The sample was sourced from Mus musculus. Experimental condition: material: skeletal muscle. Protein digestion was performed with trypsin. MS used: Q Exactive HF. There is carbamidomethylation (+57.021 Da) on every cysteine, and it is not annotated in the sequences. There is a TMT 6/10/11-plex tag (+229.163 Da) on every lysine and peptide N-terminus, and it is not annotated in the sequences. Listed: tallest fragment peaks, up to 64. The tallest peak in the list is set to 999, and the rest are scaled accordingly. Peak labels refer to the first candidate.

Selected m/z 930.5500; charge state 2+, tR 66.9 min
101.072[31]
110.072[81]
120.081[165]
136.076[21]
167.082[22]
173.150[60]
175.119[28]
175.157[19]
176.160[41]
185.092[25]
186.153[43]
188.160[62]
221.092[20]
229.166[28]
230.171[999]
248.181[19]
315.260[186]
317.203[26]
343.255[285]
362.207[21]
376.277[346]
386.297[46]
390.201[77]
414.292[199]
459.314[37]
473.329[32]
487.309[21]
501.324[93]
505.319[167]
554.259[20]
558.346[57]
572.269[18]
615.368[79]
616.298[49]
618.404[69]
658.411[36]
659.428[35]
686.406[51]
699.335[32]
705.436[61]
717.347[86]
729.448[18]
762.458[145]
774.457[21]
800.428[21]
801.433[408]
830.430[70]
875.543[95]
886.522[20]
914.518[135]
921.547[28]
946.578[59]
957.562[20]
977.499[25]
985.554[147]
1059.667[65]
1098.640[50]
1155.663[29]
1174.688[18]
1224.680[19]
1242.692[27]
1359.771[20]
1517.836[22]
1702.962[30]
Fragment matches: y1 +K = 376.28, y2 +E = 505.32, y3 +I = 618.40, y4 +S = 705.44, y5 +G = 762.46, y6 +L = 875.54, y7 +A = 946.58, y8 +L = 1059.67, y9 +D = 1174.69, y12 +GGA = 1359.77, y14 +AS = 1517.84, b1 +L = 343.26, b2 +A = 414.29, b3 +S = 501.32, b4 +G = 558.35, b5 +G = 615.37, b6 +A = 686.41, b7 +D = 801.43, b8 +L = 914.52, b9 +A = 985.55, b10 +L = 1098.64, b11 +G = 1155.66, b12 +S = 1242.69, y2-H2O = 487.31, b12-H2O = 1224.68, a1 = 315.26, a2 = 386.30, a3 = 473.33, a6 = 658.41, a8 = 886.52, a9 = 957.56, precursor-H2O^2 = 921.55, tag ion = 230.17
Candidates, best first: {"LASGGADLALGSIEK": "confident"}
Molecular formula: C76[13C]8H144N18[15N]2O26; Error: +4.6 ppm; Explained intensity: 76%; Cleavages seen: 14 of 14; Neutral mass: 1859.085 Da; Order not fixed by the main ion series: none